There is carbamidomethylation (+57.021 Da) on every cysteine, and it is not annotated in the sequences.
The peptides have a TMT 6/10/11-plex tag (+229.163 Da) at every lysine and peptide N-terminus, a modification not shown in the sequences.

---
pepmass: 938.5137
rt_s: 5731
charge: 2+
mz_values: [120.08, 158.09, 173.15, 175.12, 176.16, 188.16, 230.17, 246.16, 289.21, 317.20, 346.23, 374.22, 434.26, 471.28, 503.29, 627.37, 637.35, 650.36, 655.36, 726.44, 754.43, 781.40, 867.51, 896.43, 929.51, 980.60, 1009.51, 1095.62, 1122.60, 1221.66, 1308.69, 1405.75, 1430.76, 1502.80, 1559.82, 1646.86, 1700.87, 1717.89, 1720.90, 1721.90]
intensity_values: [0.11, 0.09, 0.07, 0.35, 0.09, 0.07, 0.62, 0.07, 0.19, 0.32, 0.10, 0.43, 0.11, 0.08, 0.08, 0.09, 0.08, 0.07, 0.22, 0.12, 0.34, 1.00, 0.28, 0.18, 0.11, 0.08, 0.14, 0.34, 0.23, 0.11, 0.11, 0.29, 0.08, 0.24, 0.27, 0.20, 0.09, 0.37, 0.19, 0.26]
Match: SGPPSVLIDMFGISAR (prob. 99%)
Mods: only the fixed ones
Theoretical neutral mass: 1875.0127 Da
Precursor mass error: +0.1 ppm
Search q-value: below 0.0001
From protein: transketolase (Tkt, Q9VHN7)
Location: 599-614
Organism: Drosophila melanogaster
Neutral mass: 1875.013 Da
Stretches of unproven order: I13-S14
Assignments: imm F = 120.08 | y1-NH3 = 158.09 | y1 = 175.12 | whole tag = 230.17 | y2 = 246.16 | a1 = 289.21 | b1 = 317.20 | a2 = 346.23 | b2 = 374.22 | b3 = 471.28 | y5 = 503.29 | a5 = 627.37 | b5-H2O = 637.35 | y6 = 650.36 | b5 = 655.36 | a6 = 726.44 | b6 = 754.43 | y7 = 781.40 | b7 = 867.51 | y8 = 896.43 | prec-H2O++ = 929.51 | b8 = 980.60 | y9 = 1009.51 | b9 = 1095.62 | y10 = 1122.60 | y11 = 1221.66 | y12 = 1308.69 | y13 = 1405.75 | b12 = 1430.76 | y14 = 1502.80 | y15 = 1559.82

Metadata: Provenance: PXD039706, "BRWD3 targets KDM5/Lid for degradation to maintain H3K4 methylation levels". This sample is of Drosophila melanogaster origin. Recorded for this sample: material: embryos; time: 18-24 h after egg laying; extract: anti-HA immunoprecipitation; mixed conditions: BRWD3-HA IP and Oregon-R control IP, 3 replicates each. Proteins were proteolysed with trypsin. Instrument used: Orbitrap Fusion. Fragmentation used: HCD.